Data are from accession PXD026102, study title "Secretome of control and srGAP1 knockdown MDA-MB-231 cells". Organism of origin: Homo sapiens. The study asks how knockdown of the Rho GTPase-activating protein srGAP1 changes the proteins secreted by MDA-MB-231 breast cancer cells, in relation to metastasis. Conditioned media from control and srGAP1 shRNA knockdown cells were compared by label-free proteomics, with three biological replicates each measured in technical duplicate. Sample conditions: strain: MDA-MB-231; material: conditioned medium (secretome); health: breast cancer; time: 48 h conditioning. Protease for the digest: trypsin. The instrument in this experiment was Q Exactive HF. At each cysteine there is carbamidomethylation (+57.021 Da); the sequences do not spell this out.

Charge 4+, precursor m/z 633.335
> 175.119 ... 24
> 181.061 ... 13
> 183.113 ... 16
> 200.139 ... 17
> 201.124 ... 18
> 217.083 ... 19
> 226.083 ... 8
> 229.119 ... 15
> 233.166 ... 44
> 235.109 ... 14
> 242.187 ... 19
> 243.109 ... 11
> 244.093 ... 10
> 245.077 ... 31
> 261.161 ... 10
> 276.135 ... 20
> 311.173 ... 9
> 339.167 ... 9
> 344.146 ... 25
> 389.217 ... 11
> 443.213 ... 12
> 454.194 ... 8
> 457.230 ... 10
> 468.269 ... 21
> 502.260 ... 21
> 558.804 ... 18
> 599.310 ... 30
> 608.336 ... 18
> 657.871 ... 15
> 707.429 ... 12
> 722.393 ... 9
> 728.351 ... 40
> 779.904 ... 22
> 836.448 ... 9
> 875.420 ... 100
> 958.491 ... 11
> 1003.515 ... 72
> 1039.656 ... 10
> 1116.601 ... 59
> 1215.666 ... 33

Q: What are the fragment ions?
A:
y1 +R 175.119
y4 +GHV 468.269
y5 +M 599.310
y6 +E 728.351
y7 +F 875.420
y8 +K 1003.515
y8^2 502.260
y9 +L 1116.601
y9^2 558.804
y10 +V 1215.666
y10^2 608.336
y11^2 +V 657.871
y12^2 +E 722.393
y13^2 +D 779.904
y14^2 +L 836.448
b2 +IF 261.161
b3 +Q 389.217
a2 233.166
LD-28 internal 201.124
DE-28 internal 217.083
LD internal 229.119
LK internal 242.187
QN internal 243.109
DGA internal 244.093
DE internal 245.077
FQ internal 276.135
DEV internal 344.146
DEVV internal 443.213
LDEV internal 457.230

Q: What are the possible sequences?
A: IFQNLDGALDEVVLKFEMGHVR
Confidence in the match: 0.99

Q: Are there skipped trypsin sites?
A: 1, on the C-terminal side of K15.

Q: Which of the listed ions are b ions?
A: b2 and b3.

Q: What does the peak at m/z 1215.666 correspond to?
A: The signal at m/z 1215.666 is annotated y10: the last 10 residues (VLKFEMGHVR), charge 1+.